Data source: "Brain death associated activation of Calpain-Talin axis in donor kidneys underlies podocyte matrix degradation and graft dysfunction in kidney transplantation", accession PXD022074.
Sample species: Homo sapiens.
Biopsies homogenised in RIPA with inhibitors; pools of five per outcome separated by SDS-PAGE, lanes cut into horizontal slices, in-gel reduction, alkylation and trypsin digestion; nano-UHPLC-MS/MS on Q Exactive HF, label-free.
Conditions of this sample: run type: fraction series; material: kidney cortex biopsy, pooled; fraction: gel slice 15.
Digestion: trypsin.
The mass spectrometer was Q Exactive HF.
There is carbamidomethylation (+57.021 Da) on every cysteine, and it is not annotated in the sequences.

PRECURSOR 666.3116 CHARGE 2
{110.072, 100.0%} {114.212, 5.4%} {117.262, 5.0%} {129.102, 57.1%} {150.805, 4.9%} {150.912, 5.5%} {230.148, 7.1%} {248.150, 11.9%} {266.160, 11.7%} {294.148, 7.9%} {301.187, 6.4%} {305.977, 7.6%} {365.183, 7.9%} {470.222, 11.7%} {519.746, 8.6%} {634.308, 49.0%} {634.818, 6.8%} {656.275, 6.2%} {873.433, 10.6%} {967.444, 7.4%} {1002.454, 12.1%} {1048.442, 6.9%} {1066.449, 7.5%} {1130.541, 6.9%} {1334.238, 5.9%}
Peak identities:
294.148  y2
365.183  y3
1066.449  y9
266.160  b2
967.444  b8
519.746  b9^2
129.102  y1-H2O
230.148  y2-CH4SO
301.187  y3-CH4SO
1002.454  y9-CH4SO
1048.442  y9-H2O
248.150  b2-H2O
634.308  prec-CH4SO^2
110.072  immonium H
Candidate peptides:
#1 HKETGNHYAM[Oxidation]K [probable]
Mods: oxidation on M10
Chemical formula: C56H86N18O18S
Bond coverage: 3 of 10
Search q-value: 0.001
Protein: cAMP-dependent protein kinase catalytic subunit alpha (PRKACA, P17612)
Protein's organism: Homo sapiens
Precursor neutral mass: 1330.609 Da
Order taken from the database: H1-K2, E3-Y8, M10-K11